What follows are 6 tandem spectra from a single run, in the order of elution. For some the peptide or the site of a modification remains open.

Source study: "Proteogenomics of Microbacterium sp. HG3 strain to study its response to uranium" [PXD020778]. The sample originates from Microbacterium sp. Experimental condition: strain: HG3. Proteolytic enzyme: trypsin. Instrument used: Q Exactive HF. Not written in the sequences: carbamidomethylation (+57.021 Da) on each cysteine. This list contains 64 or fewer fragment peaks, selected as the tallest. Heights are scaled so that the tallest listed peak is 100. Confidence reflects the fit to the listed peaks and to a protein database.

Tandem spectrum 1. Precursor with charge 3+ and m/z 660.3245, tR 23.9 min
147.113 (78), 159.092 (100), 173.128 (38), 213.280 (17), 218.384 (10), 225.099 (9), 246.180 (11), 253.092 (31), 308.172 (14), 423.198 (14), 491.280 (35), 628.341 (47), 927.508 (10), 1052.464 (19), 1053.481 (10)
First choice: LGHDKADADEWLHSSAVK (90%)
Modified residues: none
Error: -1.4 ppm
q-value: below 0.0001
Labelled peaks:
147.113 78 y1
159.092 100 immonium W
173.128 38 ?
213.280 17 ?
218.384 10 ?
225.099 9 HS internal
246.180 11 y2
253.092 31 HD internal
308.172 14 b3
423.198 14 b4
491.280 35 y5
628.341 47 y6
927.508 10 y8
1052.464 19 b10
1053.481 10 ?

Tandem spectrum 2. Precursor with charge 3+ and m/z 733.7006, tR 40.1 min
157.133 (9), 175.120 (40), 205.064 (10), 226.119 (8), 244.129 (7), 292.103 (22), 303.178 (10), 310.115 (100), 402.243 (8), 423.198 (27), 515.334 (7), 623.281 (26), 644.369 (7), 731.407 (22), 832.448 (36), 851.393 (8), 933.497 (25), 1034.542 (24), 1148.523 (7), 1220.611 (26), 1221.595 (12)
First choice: DGHIEALDKGETTTSELVQR (99%)
Modified residues: none
Error: -0.7 ppm
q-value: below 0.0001
Labelled peaks:
157.133 9 ?
175.120 40 y1
205.064 10 ?
226.119 8 ?
244.129 7 DK internal
292.103 22 b3-18
303.178 10 y2
310.115 100 b3
402.243 8 y3
423.198 27 b4
515.334 7 y4
623.281 26 b6
644.369 7 y5
731.407 22 y6
832.448 36 y7
851.393 8 b8
933.497 25 y8
1034.542 24 y9
1148.523 7 b11-17
1220.611 26 y11
1221.595 12 ?

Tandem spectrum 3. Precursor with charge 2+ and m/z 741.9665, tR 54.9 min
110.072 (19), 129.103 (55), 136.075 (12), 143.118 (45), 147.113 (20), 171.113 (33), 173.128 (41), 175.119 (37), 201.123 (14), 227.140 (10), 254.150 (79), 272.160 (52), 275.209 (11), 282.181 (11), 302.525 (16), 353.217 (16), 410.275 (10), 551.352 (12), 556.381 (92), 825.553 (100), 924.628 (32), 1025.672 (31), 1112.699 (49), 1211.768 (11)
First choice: GITVSTVGLVPAIKK (99%)
Modified residues: none
Error: +0.2 ppm
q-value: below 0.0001
Labelled peaks:
110.072 19 ?
129.103 55 y1-18
136.075 12 ?
143.118 45 a2
147.113 20 y1
171.113 33 b2
173.128 41 TV-28 internal
175.119 37 ?
201.123 14 TV internal
227.140 10 ?
254.150 79 b3-18
272.160 52 b3
275.209 11 y2
282.181 11 PAI internal
302.525 16 ?
353.217 16 b4-18
410.275 10 PAIK internal
551.352 12 ?
556.381 92 y5
825.553 100 y8
924.628 32 y9
1025.672 31 y10
1112.699 49 y11
1211.768 11 y12

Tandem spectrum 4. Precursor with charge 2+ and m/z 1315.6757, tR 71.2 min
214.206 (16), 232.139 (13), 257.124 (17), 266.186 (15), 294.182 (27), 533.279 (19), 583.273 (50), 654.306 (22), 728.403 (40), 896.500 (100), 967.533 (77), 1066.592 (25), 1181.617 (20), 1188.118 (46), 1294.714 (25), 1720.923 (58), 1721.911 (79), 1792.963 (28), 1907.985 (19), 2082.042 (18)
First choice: QQPPVSSDAPTEVLDVAPAPAAASVGR (90%)
Modified residues: none
Error: +0.8 ppm
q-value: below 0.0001
Protein match: FHA domain-containing protein (MLI01_16200, A0A4Y4B4H0)
Labelled peaks:
214.206 16 ?
232.139 13 y2
257.124 17 b2
266.186 15 ?
294.182 27 PPV internal
533.279 19 b5-17
583.273 50 PPVSSD internal
654.306 22 ?
728.403 40 y8
896.500 100 y10
967.533 77 y11
1066.592 25 y12
1181.617 20 y13
1188.118 46 ?
1294.714 25 y14
1720.923 58 y18
1721.911 79 ?
1792.963 28 ?
1907.985 19 ?
2082.042 18 ?

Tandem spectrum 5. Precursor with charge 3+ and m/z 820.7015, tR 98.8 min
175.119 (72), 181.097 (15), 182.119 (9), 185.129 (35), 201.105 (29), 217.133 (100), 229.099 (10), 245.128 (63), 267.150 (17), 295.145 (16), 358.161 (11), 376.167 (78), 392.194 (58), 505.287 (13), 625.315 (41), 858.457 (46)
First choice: MPFFLYSLEEM[Oxidation]RCDMTAFR (50%); alternatively another sequence or form (50%)
Labelled peaks:
175.119 72 y1
181.097 15 ?
182.119 9 ?
185.129 35 ?
201.105 29 a2
217.133 100 ?
229.099 10 b2
245.128 63 ?
267.150 17 ?
295.145 16 ?
358.161 11 b3-18
376.167 78 b3
392.194 58 PFF internal
505.287 13 ?
625.315 41 y5
858.457 46 ?

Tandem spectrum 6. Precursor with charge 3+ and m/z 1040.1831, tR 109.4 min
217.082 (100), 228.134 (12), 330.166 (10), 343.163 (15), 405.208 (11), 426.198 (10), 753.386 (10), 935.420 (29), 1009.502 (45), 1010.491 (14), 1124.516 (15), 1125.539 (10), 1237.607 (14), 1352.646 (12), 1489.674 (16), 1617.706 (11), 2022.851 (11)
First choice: SELGGLDVLVLNAGYQHDIDGFASLETER (90%)
Modified residues: none
Error: +0.6 ppm
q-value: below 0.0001
Labelled peaks:
217.082 100 b2
228.134 12 LN internal
330.166 10 b3
343.163 15 GGLD internal
405.208 11 y3
426.198 10 b5-18
753.386 10 b8-18
935.420 29 ?
1009.502 45 y9
1010.491 14 ?
1124.516 15 y10
1125.539 10 ?
1237.607 14 y11
1352.646 12 y12
1489.674 16 y13
1617.706 11 ?
2022.851 11 ?